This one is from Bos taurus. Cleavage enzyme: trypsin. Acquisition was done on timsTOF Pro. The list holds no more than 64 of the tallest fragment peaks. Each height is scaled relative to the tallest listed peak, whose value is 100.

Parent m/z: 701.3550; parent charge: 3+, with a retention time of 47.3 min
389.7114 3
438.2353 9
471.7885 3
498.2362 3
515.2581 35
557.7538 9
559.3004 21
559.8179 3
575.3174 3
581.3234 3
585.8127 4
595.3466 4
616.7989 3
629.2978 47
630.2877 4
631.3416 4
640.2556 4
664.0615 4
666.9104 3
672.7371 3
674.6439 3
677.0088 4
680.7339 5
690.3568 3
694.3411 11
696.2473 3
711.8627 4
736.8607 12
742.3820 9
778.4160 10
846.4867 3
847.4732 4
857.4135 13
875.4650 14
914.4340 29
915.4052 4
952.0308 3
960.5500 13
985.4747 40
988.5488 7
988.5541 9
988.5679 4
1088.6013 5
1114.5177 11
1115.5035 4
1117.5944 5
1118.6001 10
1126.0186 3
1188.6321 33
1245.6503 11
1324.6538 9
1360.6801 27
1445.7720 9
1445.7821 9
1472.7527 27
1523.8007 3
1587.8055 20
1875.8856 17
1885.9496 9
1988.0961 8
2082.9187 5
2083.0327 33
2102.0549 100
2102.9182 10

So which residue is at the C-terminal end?
R, that is, arginine.

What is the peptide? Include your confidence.
ILKEM(+15.99)FPIEAGDINPENR
Estimated probability: 99%

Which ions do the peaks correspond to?
  389.7114 b6^2
  438.2353 b7^2
  498.2362 y4-17
  515.2581 y4
  557.7538 y10^2
  559.3004 b9^2
  585.8127 b10-18^2
  629.2978 y5
  631.3416 b5
  742.3820 y6
  778.4160 b6
  847.4732 a7
  857.4135 y7
  875.4650 b7
  914.4340 y8
  985.4747 y9
  988.5541 b8
  1114.5177 y10
  1117.5944 b9
  1188.6321 b10
  1245.6503 b11
  1324.6538 y12
  1360.6801 b12
  1523.8007 b14-64
  1587.8055 b14
  1875.8856 y16
  2102.0549 prec

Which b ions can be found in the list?
b5, b6, b7, b8, b9, b10, b11, b12 and b14.

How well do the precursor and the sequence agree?
Referenced to the computed m/z of 701.3577, the error is -3.9 ppm.